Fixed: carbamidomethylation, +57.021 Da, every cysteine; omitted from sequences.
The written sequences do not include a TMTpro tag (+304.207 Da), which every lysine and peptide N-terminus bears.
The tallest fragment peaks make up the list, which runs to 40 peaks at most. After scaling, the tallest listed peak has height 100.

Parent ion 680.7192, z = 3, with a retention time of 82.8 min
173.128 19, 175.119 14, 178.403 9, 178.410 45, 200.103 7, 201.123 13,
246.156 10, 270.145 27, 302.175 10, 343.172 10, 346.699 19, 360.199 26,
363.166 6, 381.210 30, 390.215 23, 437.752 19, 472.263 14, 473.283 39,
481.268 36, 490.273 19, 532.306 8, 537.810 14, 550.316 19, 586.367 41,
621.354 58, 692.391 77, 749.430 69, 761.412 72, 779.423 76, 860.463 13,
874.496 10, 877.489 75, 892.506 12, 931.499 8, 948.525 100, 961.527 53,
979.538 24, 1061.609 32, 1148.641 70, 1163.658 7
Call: TGSAASISLAQYLINAR
Confidence in the match: secure, 99%
PTMs: only the fixed ones
Molecular formula: C83[13C]7H151N23[15N]2O28
Monoisotopic mass: 2039.1336 Da
Backbone bonds with an ion: 14 of 16
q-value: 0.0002
Protein match: Poly(rC)-binding protein 1 (PCBP1, Q15365)
Protein's organism: Homo sapiens
Measured neutral mass: 2039.136 Da
Fragment matches: [(175.12, "y1 +R"), (246.16, "y2 +A"), (360.20, "y3 +N"), (473.28, "y4 +I"), (586.37, "y5 +L"), (749.43, "y6 +Y"), (877.49, "y7 +Q"), (948.53, "y8 +A"), (1061.61, "y9 +L"), (1148.64, "y10 +S"), (550.32, "b3 +TGS"), (621.35, "b4 +A"), (692.39, "b5 +A"), (779.42, "b6 +S"), (892.51, "b7 +I"), (979.54, "b8 +S"), (1163.66, "b10 +LA"), (343.17, "y3-NH3"), (860.46, "y7-NH3"), (931.50, "y8-NH3"), (532.31, "b3-H2O"), (761.41, "b6-H2O"), (874.50, "b7-H2O"), (961.53, "b8-H2O"), (173.13, "int(SI-CO)"), (200.10, "int(AQ)"), (201.12, "int(SI)"), (363.17, "int(AQY)")]

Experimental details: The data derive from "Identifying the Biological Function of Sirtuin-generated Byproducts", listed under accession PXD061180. Sample species: Homo sapiens. Protease used: trypsin. The peptide ions were fragmented by HCD; the mass spectrometer was Orbitrap Fusion Lumos.